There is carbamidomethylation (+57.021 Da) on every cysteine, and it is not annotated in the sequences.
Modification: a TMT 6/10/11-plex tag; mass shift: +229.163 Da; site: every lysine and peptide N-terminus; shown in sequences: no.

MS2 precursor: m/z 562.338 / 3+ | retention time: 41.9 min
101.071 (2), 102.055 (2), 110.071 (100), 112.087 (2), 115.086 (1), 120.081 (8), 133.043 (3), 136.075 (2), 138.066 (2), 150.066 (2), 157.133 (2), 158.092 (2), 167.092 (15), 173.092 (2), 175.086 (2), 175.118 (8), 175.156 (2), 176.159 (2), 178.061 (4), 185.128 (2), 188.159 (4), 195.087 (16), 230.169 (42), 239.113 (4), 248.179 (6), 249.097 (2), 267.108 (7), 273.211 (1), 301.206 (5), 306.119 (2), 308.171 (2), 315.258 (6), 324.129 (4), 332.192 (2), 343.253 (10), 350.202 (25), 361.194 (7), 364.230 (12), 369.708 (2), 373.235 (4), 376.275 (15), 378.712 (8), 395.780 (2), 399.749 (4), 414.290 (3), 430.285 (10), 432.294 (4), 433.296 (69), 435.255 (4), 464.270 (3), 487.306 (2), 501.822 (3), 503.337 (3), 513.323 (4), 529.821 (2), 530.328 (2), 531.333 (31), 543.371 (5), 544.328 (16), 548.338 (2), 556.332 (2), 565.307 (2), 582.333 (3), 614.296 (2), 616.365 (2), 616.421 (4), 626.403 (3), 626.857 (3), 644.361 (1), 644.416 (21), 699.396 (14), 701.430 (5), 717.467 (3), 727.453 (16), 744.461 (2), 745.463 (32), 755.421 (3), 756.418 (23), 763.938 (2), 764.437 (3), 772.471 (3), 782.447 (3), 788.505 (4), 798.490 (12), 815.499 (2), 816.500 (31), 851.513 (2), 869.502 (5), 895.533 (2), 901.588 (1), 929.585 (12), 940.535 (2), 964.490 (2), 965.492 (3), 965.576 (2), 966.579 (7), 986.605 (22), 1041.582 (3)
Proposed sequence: ISTITALGHEGK (99%)
Modified residues: only the fixed ones; Formula: C69[13C]8H131N17[15N]2O22; Calculated monoisotopic mass: 1683.9925 Da; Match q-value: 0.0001; Precursor neutral mass: 1683.992 Da; Residues the ladder does not order: H9-E10
Fragment matches: 376.275 is y1, 433.296 is y2, 699.396 is y4, 350.202 is y4^2+, 756.418 is y5, 378.712 is y5^2+, 869.502 is y6, 435.255 is y6^2+, 940.535 is y7, 1041.582 is y8, 343.253 is b1, 430.285 is b2, 531.333 is b3, 644.416 is b4, 745.463 is b5, 816.500 is b6, 929.585 is b7, 986.605 is b8, 626.857 is b10^2+, 544.328 is y3-H2O, 369.708 is y5-H2O^2+, 513.323 is b3-H2O, 626.403 is b4-H2O, 727.453 is b5-H2O, 798.490 is b6-H2O, 315.258 is a1, 503.337 is a3, 616.421 is a4, 717.467 is a5, 788.505 is a6, 901.588 is a7, 556.332 is p-H2O^3+, 157.133 is internal-AL-CO, 167.092 is internal-GH-CO, 173.092 is internal-TA, 185.128 is internal-AL, 195.087 is internal-GH, 239.113 is internal-HE-CO, 249.097 is internal-HE-H2O, 267.108 is internal-HE, 306.119 is internal-GHE-H2O, 308.171 is internal-LGH, 324.129 is internal-GHE, 102.055 is E immonium, 110.071 is H immonium, 230.169 is whole tag

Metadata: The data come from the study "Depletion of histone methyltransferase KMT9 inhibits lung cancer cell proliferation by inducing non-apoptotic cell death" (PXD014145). The sample was prepared from Homo sapiens. Experimental condition: strain: A549; material: cells; time: 3 days after transfection; medium: DMEM with 10% fetal calf serum; mixed conditions: siControl and siKMT9alpha knock-down, 4 replicates each. The proteins were cleaved with trypsin. Spectra were acquired by HCD fragmentation; the instrument was Q Exactive.